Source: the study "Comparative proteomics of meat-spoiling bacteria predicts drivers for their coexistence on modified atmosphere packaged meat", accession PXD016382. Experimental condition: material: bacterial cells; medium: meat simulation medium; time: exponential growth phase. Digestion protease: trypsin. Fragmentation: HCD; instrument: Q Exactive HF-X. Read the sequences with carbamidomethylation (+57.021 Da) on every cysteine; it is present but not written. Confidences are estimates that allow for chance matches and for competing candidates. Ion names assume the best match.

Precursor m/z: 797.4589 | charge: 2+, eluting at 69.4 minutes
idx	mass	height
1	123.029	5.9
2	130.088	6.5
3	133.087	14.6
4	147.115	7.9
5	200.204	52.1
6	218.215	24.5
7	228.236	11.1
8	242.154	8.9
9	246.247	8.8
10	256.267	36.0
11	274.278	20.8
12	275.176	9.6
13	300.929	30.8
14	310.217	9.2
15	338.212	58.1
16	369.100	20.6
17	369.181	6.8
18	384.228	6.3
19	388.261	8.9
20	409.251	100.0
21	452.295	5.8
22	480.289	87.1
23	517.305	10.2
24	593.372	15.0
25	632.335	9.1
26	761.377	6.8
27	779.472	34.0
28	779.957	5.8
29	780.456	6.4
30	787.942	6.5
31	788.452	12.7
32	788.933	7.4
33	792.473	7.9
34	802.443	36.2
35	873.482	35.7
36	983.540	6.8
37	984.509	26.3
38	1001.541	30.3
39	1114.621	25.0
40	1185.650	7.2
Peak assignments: 147.12 (y1), 275.18 (y2), 388.26 (y3), 517.31 (y4), 632.34 (y5), 802.44 (y7), 873.48 (y8), 1001.54 (y9), 1114.62 (y10), 338.21 (b3), 409.25 (b4), 480.29 (b5), 593.37 (b6), 792.47 (b8), 130.09 (y1-NH3), 983.54 (y9-H2O), 984.51 (y9-NH3), 310.22 (a3), 452.30 (a5), 788.45 (precursor-H2O++), 242.15 (internal IQ), 384.23 (internal AAIQ)
Candidates, best first: {"(pyro)-QLIAAIQAGIDELQK": "confident"}
Modifications: cyclisation to pyroglutamate on the N-terminus | Molecular formula: C71H120N18O23 | Explained intensity: 63% | Bonds covered: 11 of 14 | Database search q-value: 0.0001 | From protein: Uncharacterized protein (CNY62_04005, A0A1D2LZ16) | Protein's organism: Brochothrix thermosphacta | Observed mass: 1592.903 Da